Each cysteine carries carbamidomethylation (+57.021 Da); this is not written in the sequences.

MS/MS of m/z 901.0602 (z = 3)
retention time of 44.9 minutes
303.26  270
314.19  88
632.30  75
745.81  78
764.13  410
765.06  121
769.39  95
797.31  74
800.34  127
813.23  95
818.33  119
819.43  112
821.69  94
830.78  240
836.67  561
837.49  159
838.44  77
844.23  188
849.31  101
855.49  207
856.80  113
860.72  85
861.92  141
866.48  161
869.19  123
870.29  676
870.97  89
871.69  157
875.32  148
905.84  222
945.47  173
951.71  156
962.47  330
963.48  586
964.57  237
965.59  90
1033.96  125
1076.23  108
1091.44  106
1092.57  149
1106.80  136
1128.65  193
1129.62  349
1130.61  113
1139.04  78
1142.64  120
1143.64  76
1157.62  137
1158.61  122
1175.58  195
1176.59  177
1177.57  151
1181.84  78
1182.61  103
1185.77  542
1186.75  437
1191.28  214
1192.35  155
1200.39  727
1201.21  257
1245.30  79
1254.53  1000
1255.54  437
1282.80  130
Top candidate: HGHGTFYYPDGSKYEGSWVDDQR
Certainty: confident
Mods: none | Monoisotopic mass: 2700.1629 Da | Matched intensity: 58% | Bond coverage: 15 of 22 | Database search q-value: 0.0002 | Organism: Gallus gallus | Measured neutral mass: 2700.159 Da | Order not shown by the fragments: G4-T5, F6-Y7, G11-K13, G16-S17, V19-D20, Q22-R23
Fragment assignments: 303.26 = y2 | 314.19 = b3-H2O | 632.30 = y5 | 764.13 = y13++ | 818.33 = y6 | 821.69 = y14++ | 836.67 = y21+++ | 870.29 = y15++ or b15++ | 945.47 = b8-H2O or y8-NH3 | 951.71 = y16++ | 962.47 = y8 | 963.48 = b8 | 964.57 = b8 iso1 | 1076.23 = b19-H2O++ | 1091.44 = y9 | 1106.80 = y18++ | 1142.64 = b20++ | 1175.58 = b10 | 1176.59 = b10 iso1 | 1185.77 = y20++ | 1191.28 = b21-H2O++ | 1200.39 = b21++ | 1245.30 = y21-H2O++ | 1254.53 = y10 | 1255.54 = y10 iso1 | 1282.80 = y22++

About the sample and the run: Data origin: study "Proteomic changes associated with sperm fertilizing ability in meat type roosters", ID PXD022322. The specimen is from Gallus gallus. The digestion used trypsin. The spectra were recorded on LTQ Orbitrap Velos. Fragment masses are of low resolution, good to about 0.5 m/z.